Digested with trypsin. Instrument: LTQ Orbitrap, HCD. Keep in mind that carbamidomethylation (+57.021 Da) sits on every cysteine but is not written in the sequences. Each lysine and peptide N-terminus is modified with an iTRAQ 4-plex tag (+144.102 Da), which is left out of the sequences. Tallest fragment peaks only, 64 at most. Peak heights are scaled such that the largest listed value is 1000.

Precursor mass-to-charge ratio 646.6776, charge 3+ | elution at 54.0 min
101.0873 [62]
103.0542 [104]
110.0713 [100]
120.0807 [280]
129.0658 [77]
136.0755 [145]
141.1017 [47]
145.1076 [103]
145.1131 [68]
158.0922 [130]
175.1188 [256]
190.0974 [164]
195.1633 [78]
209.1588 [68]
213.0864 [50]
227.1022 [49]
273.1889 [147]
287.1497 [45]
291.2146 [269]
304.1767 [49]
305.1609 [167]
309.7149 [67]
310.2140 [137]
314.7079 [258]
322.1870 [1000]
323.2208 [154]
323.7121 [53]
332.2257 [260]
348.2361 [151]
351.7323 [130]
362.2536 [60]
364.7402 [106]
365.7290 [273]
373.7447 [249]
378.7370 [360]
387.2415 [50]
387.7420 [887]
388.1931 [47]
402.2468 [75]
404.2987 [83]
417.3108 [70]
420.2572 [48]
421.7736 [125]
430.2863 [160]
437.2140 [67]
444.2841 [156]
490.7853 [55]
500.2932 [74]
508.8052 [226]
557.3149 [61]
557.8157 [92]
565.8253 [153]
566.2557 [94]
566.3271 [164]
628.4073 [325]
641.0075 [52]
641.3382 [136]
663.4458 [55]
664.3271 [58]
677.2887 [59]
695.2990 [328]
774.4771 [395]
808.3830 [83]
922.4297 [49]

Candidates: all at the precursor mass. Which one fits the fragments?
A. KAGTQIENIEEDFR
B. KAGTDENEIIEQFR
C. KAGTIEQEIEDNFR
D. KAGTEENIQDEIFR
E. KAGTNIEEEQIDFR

Best fit: A

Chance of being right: 0.99
Ions assigned: immonium F at 120.08 | AG internal at 129.07 | y1-NH3 at 158.09 | y1 at 175.12 | b1++ at 209.16 | b3++ at 273.19 | y2-H2O at 304.18 | y2-NH3 at 305.16 | b4-H2O++ at 314.71 | y2 at 322.19 | b4++ at 323.71 | b5-H2O++ at 378.74 | b5++ at 387.74 | b1 at 417.31 | y3 at 437.21 | b6++ at 444.28 | b7-NH3++ at 500.29 | b7++ at 508.81 | b8-NH3++ at 557.31 | b8++ at 565.83 | y4 at 566.26 | b8++ isotope at 566.33 | b4-H2O at 628.41 | prec-NH3+++ at 641.01 | y5-H2O at 677.29 | y5 at 695.30 | b5 at 774.48 | y6 at 808.38 | y7 at 922.43